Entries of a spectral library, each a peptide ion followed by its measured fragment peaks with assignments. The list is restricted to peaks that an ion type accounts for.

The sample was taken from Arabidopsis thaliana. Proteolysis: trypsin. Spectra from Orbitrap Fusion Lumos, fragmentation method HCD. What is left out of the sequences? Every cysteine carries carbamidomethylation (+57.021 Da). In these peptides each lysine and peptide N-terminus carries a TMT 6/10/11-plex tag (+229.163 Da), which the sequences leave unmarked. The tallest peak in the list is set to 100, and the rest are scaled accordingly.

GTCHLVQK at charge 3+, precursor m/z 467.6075
110.07;100 immonium H
230.17;56 intact tag
343.17;43 b4++
376.28;61 y1
388.24;11 b2
399.71;9 b5++
487.31;15 y2-NH3
504.34;42 y2
520.28;18 a3
548.27;60 b3
603.40;43 y3
657.33;14 a4
685.33;30 b4
716.49;10 y4
ID confidence: near certain, 99%

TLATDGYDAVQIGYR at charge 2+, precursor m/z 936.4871
136.08;16 immonium Y
175.12;21 y1
230.17;100 intact tag
331.22;47 b1
444.30;30 b2
515.34;26 b3
616.39;14 b4
731.42;43 b5
806.45;59 y7
927.48;14 prec-H2O++
951.50;14 b7
1066.53;39 b8
1137.57;24 b9
1141.57;71 y10
1236.63;15 b10
1357.64;18 y12
1428.67;19 y13
ID confidence: near certain, 99%

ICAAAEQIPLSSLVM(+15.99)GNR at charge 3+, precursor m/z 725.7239
175.12;23 y1
230.17;31 intact tag
343.25;20 b1
574.32;23 b3
645.36;61 b4
716.40;65 b5
815.44;28 y8-CH4SO
845.44;50 b6
879.44;24 y8
945.51;47 a7
973.50;91 b7
992.52;13 y9
1025.58;100 y10-CH4SO
1086.58;20 b8
1089.57;56 y10
ID confidence: near certain, 99%

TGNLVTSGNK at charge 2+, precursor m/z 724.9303
230.17;100 intact tag
303.22;7 a1
331.22;18 b1
376.28;27 y1
388.24;8 b2
490.32;9 y2
502.28;32 b3
547.34;14 y3
587.37;29 a4
615.37;41 b4
634.37;28 y4
686.44;11 a5
714.44;35 b5
715.92;33 prec-H2O++
716.42;46 prec-NH3++
735.42;64 y5
815.48;14 b6
834.49;31 y6
947.58;9 y7
959.54;7 b8
1073.58;14 b9
1118.64;16 y9
ID confidence: near certain, 99%

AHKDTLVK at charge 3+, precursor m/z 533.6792
230.17;100 intact tag
273.21;11 a1
301.21;14 b1
376.28;41 y1
455.78;70 b4++
475.35;21 y2
506.30;13 b5++
527.67;10 prec-H2O+++
562.85;16 b6++
581.38;13 y6++
612.38;12 b7++
649.91;27 y7++
689.48;35 y4
804.50;14 y5
ID confidence: near certain, 99%

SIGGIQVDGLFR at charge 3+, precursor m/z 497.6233
120.08;3 immonium F
175.12;9 y1
230.17;2 intact tag
286.14;3 internal DGL
305.16;7 y2-NH3
317.20;4 b1
322.19;7 y2
402.29;2 a2
408.72;6 y7-H2O++
430.29;6 b2
435.27;2 y3
487.31;12 b3
492.29;43 y4
516.33;7 a4
544.33;100 b4
589.31;2 y5-H2O
590.30;2 y5-NH3
607.32;40 y5
629.42;16 a5
657.41;32 b5
706.39;33 y6
757.48;2 a6
785.47;16 b6
816.44;2 y7-H2O
817.42;12 y7-NH3
834.45;11 y7
ID confidence: near certain, 99%